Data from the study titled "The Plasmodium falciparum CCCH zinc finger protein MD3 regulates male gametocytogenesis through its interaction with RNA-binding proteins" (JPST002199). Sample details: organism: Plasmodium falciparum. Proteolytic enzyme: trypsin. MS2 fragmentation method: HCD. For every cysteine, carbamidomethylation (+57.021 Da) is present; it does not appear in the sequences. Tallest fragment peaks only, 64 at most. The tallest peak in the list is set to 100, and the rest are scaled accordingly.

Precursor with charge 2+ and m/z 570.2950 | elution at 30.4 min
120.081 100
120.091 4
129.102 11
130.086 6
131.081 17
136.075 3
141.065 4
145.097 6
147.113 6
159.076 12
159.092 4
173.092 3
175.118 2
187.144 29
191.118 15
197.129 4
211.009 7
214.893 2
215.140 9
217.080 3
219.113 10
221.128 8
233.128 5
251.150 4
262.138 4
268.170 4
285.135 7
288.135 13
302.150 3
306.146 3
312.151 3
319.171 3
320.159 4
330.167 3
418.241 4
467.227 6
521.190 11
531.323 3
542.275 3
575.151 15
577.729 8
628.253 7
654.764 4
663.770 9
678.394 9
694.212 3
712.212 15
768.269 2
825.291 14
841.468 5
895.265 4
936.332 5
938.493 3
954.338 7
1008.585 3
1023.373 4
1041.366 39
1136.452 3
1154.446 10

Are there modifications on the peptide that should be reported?
No, there is none to report.

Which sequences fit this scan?
1. SNPYFIVGSR: almost certain, 99%

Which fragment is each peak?
imm F 120.081; imm Y 136.075; y1 175.118; y3-NH3 302.150; y3 319.171; y4 418.241; y5 531.323; y6 678.394; y7 841.468; y8 938.493